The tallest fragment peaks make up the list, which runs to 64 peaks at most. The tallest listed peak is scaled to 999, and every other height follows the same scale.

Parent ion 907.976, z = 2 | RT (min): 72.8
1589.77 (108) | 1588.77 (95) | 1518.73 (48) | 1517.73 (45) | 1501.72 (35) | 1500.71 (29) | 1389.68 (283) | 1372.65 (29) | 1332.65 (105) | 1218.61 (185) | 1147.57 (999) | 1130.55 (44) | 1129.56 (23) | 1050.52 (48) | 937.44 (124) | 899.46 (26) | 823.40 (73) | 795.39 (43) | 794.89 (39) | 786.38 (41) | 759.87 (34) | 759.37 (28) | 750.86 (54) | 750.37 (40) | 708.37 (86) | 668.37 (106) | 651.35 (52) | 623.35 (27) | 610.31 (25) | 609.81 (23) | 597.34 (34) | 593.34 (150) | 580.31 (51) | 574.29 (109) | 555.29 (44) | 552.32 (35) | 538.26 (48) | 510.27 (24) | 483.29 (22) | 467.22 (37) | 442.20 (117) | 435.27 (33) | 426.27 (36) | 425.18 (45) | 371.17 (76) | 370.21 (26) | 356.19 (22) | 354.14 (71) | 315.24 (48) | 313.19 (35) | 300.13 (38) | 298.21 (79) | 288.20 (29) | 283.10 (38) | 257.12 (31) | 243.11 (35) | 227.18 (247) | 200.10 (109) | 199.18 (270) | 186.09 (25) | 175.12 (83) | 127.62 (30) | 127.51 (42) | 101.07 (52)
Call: IIAQGNAPLNDDGTFIR
ID confidence: 99%
Not ruled out: -
PTMs: none | Elemental formula: C79H127N23O26 | Calculated monoisotopic mass: 1813.9323 Da | Bonds covered: 14 of 16 | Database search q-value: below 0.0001 | Protein match: DNA-directed RNA polymerase subunit beta (rpoB, A0A4Q5HJ40) | Protein's organism: Bacteroides intestinalis | Neutral mass: 1813.937 Da | Order not fixed by the main ion series: G13-T14
Assignments: Imm-Q (101.07); y(1) (175.12); int QG (186.09); a(2) (199.18); int AQ (200.10); b(2) (227.18); int GNA (243.11); int AQG (257.12); y(2) (288.20); b(3) (298.21); int QGN (300.13); int IAQ (313.19); int IAQG (370.21); int AQGN (371.17); b(4) (426.27); y(3) (435.27); b(5) (483.29); y(10)²⁺ (574.29); b(6)-NH3 (580.31); y(5) (593.34); b(6) (597.34); y(11)²⁺ (609.81); y(11)²⁺ iso1 (610.31); b(7)-NH3 (651.35); b(7) (668.37); y(6) (708.37); y(14)-H2O²⁺ (750.37); y(14)-NH3²⁺ (750.86); y(14)²⁺ (759.37); y(14)²⁺ iso1 (759.87); y(15)-NH3²⁺ (786.38); y(15)²⁺ (794.89); y(15)²⁺ iso1 (795.39); y(7) (823.40); parent-NH3²⁺ (899.46); y(8) (937.44); y(9) (1050.52); y(10)-H2O (1129.56); y(10)-NH3 (1130.55); y(10) (1147.57); y(11) (1218.61); y(12) (1332.65); y(13)-NH3 (1372.65); y(13) (1389.68); y(14)-NH3 (1500.71); y(14)-NH3 iso1 (1501.72); y(14) (1517.73); y(14) iso1 (1518.73); y(15) (1588.77); y(15) iso1 (1589.77)

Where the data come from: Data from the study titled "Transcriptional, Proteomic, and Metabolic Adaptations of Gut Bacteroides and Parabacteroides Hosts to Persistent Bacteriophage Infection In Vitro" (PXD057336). Digestion was done with trypsin. Instrument: Orbitrap Exploris 480 (fragmentation by HCD).